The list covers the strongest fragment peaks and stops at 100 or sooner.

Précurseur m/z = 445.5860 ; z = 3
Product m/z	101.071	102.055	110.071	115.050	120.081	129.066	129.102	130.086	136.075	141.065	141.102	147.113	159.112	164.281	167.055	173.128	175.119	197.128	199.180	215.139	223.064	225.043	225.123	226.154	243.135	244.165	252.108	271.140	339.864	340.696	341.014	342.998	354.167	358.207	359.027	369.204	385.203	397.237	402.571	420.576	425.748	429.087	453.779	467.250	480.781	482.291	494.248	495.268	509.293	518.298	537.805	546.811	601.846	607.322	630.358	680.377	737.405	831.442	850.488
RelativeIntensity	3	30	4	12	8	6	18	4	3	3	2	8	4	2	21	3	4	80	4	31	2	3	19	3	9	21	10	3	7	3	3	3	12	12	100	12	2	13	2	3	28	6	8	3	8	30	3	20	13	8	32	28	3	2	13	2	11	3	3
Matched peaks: 537.81 y8-H2O^2 | 215.14 a2 | 482.29 y7^2 | 102.06 a1 | 546.81 y8^2 | 425.75 y6^2 | 244.17 y2 | 495.27 y4 | 225.12 b2-H2O | 129.10 y1-H2O | 354.17 b3-H2O | 358.21 y3 | 369.20 y5^2 | 737.41 y5 | 252.11 internal HN | 243.14 b2 | 147.11 y1 | 130.09 y1-NH3 | 110.07 immonium H | 850.49 y6 | 467.25 b4-H2O | 494.25 internal K(+114.04)HN | 226.15 y2-H2O | 402.57 y9^3
Suggested sequence: ELELLK(+114.04)HNPK
ID confidence: 99%
Modifications: a diglycine remnant of ubiquitin on K6
Molecular formula: C59H99N17O18
Theoretical neutral mass: 1333.7354 Da
Mass error: +0.6 ppm
Matched intensity: 49%
Bonds covered: 9 of 9
Source protein: Ubiquitin carboxyl-terminal hydrolase 22 (Usp22, Q5DU02)
Location: 154-163
Precursor neutral mass: 1333.736 Da

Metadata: Organism(s): Mus musculus. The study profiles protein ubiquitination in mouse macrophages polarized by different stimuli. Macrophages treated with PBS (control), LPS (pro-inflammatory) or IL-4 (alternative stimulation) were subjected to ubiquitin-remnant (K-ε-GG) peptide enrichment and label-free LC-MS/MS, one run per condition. Sample details: material: macrophages; treatment: lipopolysaccharide; extract: K-ε-GG ubiquitin remnant peptide enrichment. Protein cleavage by trypsin. Acquisition details: instrument Q Exactive, fragmentation HCD.